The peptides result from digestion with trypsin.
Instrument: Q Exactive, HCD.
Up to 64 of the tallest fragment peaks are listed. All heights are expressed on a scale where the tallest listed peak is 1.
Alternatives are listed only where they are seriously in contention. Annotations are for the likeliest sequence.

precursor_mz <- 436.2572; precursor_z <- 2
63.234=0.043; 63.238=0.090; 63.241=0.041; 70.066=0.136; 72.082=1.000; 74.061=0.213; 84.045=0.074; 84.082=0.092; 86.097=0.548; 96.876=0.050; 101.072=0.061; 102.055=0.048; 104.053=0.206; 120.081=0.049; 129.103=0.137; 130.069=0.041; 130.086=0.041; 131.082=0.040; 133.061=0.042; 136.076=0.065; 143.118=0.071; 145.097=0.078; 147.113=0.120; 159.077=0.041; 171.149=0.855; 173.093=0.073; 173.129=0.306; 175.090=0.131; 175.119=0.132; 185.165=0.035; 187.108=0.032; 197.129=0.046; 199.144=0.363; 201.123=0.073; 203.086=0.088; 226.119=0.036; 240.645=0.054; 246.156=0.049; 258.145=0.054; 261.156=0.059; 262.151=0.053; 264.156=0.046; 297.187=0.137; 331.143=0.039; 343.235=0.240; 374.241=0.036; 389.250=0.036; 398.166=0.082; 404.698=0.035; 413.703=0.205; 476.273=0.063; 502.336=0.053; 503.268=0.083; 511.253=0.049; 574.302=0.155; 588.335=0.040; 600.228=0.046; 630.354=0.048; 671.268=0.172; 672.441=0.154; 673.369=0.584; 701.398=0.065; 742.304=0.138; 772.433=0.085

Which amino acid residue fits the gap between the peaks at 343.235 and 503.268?
The difference is 160.033, which corresponds to cysteine (C) with carbamidomethylation, residue mass 160.031.

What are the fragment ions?
147.113: y1 +K, 343.235: y3 +PV, 503.268: y4 +C(+57.02), 574.302: y5 +A, 673.369: y6 +V, 772.433: y7 +V, 199.144: b2 +VV, 129.103: y1-H2O, 130.086: y1-NH3, 171.149: a2, 197.129: internal-PV, 331.143: internal-VAC(+57.02), 70.066: immonium P, 72.082: immonium V, 84.082: immonium K-NH3

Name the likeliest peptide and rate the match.
VVVAC(+57.02)PVK
Probability correct: 0.99

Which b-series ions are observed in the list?
b2.

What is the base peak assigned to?
The ion observed at m/z 72.082 is immonium V. It represents the immonium ion of valine.

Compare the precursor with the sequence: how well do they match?
Error +0.2 ppm vs. calculated m/z 436.2571.

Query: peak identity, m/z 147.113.
Identity of m/z 147.113: y1 - the last residue (K), charge 1+.